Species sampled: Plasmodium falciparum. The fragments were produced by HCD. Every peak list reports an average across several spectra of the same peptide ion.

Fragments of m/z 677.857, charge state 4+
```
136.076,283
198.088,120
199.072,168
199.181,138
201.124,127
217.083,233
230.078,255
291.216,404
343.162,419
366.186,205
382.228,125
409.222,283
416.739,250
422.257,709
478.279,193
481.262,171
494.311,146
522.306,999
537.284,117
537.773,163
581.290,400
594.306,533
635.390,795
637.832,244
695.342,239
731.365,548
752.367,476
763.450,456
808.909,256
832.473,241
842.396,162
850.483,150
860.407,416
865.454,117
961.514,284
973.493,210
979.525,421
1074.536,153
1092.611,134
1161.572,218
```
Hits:
* (itraq4)-YTILQSELLNDLSTIEHGDMK(itraq4) | 0.99
Formula: C113[13C]6H194N28[15N]2O39S; Matched intensity: 92%; Backbone bonds with an ion: 19 of 20
Assignments:
m/z 291.216: y1 +K(itraq4)
m/z 422.257: y2 +M
m/z 537.284: y3 +D
m/z 594.306: y4 +G
m/z 731.365: y5 +H
m/z 366.186: y5(2+)
m/z 860.407: y6 +E
m/z 973.493: y7 +I
m/z 1074.536: y8 +T
m/z 537.773: y8(2+)
m/z 1161.572: y9 +S
m/z 581.290: y9(2+)
m/z 637.832: y10(2+) +L
m/z 695.342: y11(2+) +D
m/z 752.367: y12(2+) +N
m/z 808.909: y13(2+) +L
m/z 865.454: y14(2+) +L
m/z 409.222: b2 +(itraq4)-YT
m/z 522.306: b3 +I
m/z 635.390: b4 +L
m/z 763.450: b5 +Q
m/z 850.483: b6 +S
m/z 979.525: b7 +E
m/z 1092.611: b8 +L
m/z 842.396: y6-H2O
m/z 832.473: b6-H2O
m/z 961.514: b7-H2O
m/z 494.311: a3
m/z 199.072: int(SE-H2O)
m/z 201.124: int(LS)
m/z 217.083: int(SE)
m/z 230.078: int(ND)
m/z 343.162: int(LND)
m/z 136.076: imm. Y